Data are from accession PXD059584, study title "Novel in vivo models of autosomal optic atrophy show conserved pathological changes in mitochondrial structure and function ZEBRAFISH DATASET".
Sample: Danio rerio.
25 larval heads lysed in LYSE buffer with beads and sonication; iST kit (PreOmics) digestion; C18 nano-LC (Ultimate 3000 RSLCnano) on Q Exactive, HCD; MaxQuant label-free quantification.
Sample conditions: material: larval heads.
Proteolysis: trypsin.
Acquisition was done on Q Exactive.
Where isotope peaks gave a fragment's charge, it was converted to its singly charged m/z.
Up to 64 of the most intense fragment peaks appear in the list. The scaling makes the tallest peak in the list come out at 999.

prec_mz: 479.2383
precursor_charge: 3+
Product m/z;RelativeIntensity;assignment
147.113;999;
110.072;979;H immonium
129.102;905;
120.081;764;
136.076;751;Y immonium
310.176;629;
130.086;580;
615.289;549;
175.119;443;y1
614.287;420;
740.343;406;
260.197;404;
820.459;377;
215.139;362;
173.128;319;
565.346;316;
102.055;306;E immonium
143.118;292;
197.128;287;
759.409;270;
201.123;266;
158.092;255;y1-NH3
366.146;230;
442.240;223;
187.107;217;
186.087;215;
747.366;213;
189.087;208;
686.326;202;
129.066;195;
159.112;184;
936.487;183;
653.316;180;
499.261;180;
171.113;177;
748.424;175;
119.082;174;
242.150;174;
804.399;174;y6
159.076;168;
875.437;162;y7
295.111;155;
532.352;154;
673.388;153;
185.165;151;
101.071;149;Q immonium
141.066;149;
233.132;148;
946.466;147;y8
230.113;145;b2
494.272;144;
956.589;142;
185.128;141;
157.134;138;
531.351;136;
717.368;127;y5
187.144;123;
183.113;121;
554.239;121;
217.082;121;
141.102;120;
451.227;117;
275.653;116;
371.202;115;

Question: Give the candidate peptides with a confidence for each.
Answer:
1. TQM(ox)LAASYELHR (0.99)

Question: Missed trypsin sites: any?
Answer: None.

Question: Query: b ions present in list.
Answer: b2.

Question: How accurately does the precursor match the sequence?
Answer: From the calculated m/z, 479.2381, an error of +0.4 ppm follows.

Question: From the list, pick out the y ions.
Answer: y1, y5, y6, y7 and y8.